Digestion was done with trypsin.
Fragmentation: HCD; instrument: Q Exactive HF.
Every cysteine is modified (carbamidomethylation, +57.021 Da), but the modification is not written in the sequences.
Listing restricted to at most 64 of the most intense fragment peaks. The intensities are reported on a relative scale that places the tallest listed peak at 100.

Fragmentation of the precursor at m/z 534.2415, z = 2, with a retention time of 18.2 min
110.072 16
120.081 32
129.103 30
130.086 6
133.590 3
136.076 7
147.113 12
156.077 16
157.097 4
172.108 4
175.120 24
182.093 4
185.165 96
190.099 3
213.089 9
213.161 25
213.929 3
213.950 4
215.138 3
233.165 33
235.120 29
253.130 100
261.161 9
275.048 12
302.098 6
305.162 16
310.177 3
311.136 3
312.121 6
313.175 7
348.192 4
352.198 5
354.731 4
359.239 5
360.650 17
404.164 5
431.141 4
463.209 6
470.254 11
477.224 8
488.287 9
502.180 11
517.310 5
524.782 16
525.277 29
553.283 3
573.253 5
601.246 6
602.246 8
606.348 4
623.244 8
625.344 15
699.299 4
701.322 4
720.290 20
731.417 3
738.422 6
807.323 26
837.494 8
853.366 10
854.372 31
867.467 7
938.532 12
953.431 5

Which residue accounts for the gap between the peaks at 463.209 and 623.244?
The separation is 160.035, consistent with cysteine (C) with carbamidomethylation at residue mass 160.031.

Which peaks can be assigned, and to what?
175.120	y1 +R
463.209	y4 +GAC
623.244	y5 +C
312.121	y5 2+
720.290	y6 +P
360.650	y6 2+
807.323	y7 +S
404.164	y7 2+
261.161	b2 +FI
348.192	b3 +S
233.165	a2
120.081	imm(F)

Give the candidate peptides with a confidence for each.
  FISPCGACR (98%)

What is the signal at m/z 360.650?
Ion y6 2+ is the peak at m/z 360.650: the last 6 residues (PCGACR), charge 2+.

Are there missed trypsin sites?
Zero.